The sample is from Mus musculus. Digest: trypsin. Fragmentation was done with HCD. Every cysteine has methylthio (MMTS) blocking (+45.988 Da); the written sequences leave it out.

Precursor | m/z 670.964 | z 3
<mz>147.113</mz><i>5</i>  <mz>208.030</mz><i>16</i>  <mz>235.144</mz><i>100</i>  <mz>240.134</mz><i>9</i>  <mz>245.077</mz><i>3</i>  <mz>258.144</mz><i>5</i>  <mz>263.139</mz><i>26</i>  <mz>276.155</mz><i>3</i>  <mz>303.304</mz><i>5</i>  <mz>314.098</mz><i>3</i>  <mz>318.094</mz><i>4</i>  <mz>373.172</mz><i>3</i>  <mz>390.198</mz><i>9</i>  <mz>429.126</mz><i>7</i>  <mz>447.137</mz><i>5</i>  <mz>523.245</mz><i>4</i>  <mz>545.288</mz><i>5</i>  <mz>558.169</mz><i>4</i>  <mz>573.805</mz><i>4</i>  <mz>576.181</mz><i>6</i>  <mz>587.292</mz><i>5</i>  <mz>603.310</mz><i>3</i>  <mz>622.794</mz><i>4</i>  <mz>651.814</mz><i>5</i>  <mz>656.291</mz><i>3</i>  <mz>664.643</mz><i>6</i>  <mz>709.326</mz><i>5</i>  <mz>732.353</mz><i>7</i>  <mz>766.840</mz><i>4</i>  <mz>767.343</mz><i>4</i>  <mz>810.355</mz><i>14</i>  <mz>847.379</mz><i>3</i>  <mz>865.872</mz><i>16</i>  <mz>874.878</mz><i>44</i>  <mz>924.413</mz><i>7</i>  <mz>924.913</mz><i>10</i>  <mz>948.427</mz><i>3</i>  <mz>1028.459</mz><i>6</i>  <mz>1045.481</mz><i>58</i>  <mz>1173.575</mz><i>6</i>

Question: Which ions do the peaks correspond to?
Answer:
ion	m/z
y1 +K	147.113
y2 +E	276.155
y3 +N	390.198
y5 +NV	603.310
y6 +E	732.353
y7 +D	847.379
y8 +T	948.427
y9 +P	1045.481
y9^2	523.245
y10 +K	1173.575
y10^2	587.292
y11^2 +E	651.814
y12^2 +D	709.326
y13^2 +D	766.840
y14^2 +S	810.355
y15^2 +E	874.878
y16^2 +V	924.413
b2 +YV	263.139
y2-H2O	258.144
y3-NH3	373.172
y9-NH3	1028.459
y15-H2O^2	865.872
a2	235.144
int. DE	245.077
int. SDD	318.094
int. ESDD	447.137
int. PTDENV	656.291
y13^2 M+1	767.343
y16^2 M+1	924.913

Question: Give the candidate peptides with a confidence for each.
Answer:
1) YVESDDEKPTDENVNEK 0.99

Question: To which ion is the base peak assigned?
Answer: m/z 235.144 is due to a2, that is, the first 2 residues (YV), charge 1+, minus CO.

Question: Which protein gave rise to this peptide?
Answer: Transcriptional regulator ATRX (Atrx, Q61687), residues 89 to 105.